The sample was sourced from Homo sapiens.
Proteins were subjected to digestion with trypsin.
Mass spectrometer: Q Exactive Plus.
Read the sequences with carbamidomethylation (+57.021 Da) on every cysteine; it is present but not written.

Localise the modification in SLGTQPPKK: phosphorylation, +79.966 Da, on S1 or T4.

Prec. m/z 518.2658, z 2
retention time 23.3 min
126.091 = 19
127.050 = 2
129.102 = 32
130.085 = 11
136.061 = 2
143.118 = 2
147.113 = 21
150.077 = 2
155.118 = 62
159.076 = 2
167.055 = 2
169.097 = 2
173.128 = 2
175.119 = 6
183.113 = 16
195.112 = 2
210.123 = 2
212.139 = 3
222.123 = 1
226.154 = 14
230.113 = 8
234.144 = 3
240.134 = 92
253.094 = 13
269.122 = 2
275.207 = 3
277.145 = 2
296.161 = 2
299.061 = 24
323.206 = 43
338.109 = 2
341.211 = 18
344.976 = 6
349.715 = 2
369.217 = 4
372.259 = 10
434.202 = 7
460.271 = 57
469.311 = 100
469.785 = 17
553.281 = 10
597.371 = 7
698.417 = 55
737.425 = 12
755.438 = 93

It is S1, and not T4, that fits y6++ at 349.715, y6 at 698.417 and y7 at 755.438. S[Phospho]LGTQPPKK, with S1 as the site.

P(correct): 99%
Peak annotations: 129.102: y1-H2O | 130.085: y1-NH3 | 147.113: y1 | 159.076: int(GT) | 183.113: b2-H3PO4 | 195.112: int(PP) | 226.154: int(PK) | 230.113: int(TQ) | 240.134: b3-H3PO4 | 253.094: a2 | 275.207: y2 | 323.206: int(PPK) | 338.109: b3 | 349.715: y6++ | 369.217: y7-H2O++ | 372.259: y3 | 469.311: y4 | 597.371: y5 | 698.417: y6 | 737.425: y7-H2O | 755.438: y7